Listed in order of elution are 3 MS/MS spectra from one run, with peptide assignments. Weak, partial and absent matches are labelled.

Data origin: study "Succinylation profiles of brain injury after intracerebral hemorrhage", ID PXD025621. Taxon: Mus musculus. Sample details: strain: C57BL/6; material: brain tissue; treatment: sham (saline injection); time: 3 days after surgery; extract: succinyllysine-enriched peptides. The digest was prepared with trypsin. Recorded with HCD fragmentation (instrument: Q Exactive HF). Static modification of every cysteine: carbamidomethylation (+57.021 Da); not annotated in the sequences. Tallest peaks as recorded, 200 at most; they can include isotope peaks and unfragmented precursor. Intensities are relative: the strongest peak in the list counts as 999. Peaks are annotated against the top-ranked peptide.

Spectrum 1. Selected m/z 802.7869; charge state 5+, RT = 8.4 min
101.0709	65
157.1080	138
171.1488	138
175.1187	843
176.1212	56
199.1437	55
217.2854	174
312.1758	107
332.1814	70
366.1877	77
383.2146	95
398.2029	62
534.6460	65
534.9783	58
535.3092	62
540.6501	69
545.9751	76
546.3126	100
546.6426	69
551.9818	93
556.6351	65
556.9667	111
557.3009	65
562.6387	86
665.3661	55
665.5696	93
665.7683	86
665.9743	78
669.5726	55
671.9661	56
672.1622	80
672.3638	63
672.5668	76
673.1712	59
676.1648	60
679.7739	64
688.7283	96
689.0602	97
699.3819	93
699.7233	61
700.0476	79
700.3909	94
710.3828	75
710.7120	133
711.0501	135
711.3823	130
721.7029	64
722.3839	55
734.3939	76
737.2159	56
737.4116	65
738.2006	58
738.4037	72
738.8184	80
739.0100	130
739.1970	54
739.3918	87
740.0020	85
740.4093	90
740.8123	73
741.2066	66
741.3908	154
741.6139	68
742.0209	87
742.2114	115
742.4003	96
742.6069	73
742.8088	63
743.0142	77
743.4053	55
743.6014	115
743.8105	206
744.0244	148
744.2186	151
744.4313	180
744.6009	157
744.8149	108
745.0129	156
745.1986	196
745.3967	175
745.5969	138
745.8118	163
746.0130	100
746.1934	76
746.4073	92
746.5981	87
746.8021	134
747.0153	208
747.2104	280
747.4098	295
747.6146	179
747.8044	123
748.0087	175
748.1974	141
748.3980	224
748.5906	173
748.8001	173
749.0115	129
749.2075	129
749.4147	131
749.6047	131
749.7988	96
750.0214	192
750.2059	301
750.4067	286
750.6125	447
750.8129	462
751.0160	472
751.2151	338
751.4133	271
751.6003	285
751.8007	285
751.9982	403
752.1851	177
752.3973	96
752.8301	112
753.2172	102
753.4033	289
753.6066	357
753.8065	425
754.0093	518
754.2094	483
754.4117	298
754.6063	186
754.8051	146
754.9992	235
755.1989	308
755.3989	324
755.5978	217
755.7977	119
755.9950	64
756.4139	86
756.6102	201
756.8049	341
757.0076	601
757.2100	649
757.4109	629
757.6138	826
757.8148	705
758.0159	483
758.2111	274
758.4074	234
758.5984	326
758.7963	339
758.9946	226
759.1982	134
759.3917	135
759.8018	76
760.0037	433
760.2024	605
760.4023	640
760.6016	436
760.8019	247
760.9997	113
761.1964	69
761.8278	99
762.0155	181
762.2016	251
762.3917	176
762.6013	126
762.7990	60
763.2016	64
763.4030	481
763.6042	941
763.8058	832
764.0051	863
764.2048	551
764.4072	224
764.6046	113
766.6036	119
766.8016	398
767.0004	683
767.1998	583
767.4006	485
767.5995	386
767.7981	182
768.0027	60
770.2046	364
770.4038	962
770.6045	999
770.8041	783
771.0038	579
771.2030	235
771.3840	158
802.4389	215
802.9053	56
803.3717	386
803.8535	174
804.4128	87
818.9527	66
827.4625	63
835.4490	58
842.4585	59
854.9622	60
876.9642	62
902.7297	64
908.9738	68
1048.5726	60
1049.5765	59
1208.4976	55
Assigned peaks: -
Ranking: unidentified

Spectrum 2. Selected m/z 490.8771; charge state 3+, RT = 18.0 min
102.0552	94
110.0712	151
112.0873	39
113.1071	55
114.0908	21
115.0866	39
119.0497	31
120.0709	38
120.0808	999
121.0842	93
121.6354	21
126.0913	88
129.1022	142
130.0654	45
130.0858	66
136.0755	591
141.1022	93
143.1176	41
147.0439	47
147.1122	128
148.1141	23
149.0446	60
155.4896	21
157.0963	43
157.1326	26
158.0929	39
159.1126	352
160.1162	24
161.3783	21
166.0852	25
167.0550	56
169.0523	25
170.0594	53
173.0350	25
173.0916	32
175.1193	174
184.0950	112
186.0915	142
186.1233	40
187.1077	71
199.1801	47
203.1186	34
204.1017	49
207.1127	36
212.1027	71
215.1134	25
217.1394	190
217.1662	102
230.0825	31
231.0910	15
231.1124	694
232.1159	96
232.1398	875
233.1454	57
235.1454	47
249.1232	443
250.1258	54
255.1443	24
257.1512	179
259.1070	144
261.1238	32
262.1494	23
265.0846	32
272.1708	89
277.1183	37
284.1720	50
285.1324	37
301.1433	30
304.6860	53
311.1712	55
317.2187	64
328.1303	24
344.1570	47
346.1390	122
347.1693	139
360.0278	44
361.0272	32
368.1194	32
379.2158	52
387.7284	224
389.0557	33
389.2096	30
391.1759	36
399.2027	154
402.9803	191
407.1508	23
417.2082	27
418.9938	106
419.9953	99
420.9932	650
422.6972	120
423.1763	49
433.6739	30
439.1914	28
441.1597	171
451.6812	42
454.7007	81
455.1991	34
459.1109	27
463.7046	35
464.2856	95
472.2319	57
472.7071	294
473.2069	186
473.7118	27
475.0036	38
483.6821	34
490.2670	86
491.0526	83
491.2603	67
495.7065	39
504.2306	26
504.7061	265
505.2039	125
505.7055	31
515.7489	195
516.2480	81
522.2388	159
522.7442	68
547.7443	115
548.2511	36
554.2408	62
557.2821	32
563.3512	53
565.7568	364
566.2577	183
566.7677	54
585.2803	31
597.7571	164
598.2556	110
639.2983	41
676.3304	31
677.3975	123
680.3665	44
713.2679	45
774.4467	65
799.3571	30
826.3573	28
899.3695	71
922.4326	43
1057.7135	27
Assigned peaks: -
Ranking: no peptide assigned

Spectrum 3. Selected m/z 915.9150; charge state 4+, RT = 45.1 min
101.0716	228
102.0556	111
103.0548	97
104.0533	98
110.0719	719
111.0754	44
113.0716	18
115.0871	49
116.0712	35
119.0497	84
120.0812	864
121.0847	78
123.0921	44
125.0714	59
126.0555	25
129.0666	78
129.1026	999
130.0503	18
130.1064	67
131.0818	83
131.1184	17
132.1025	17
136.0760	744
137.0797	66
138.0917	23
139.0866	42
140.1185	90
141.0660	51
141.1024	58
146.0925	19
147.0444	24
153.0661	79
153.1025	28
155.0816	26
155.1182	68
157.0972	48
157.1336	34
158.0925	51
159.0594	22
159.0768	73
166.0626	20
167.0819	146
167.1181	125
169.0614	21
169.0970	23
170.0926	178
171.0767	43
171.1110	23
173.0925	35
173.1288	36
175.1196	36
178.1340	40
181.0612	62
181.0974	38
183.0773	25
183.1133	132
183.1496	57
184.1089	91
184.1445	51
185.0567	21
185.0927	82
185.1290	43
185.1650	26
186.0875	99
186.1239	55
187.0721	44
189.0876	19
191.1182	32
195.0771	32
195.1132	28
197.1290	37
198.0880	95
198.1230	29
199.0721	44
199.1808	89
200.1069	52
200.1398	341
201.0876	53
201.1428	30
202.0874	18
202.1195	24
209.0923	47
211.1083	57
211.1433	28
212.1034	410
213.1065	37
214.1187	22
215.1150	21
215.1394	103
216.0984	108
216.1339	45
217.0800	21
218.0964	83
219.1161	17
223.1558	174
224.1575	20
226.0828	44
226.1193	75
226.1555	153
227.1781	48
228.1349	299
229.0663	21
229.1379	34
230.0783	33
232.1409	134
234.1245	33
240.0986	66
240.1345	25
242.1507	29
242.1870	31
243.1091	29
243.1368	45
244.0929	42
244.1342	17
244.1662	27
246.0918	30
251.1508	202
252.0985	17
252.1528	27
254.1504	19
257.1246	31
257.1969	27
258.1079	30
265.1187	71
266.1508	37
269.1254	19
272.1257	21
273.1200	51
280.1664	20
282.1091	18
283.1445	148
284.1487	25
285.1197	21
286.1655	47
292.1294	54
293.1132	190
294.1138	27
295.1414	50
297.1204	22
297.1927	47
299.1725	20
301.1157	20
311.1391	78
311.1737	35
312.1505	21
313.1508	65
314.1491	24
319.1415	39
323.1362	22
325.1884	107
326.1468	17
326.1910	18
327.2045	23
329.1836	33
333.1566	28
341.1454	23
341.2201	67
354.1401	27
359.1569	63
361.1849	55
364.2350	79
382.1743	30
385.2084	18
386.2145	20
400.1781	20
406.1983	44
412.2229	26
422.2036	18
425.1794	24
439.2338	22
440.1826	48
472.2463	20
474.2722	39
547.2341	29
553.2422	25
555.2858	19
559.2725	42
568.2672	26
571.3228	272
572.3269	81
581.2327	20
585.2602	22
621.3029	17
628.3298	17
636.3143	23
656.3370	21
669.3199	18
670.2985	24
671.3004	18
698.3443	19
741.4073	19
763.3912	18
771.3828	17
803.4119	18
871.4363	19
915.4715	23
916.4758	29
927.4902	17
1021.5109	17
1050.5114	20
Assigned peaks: -
Ranking: unassigned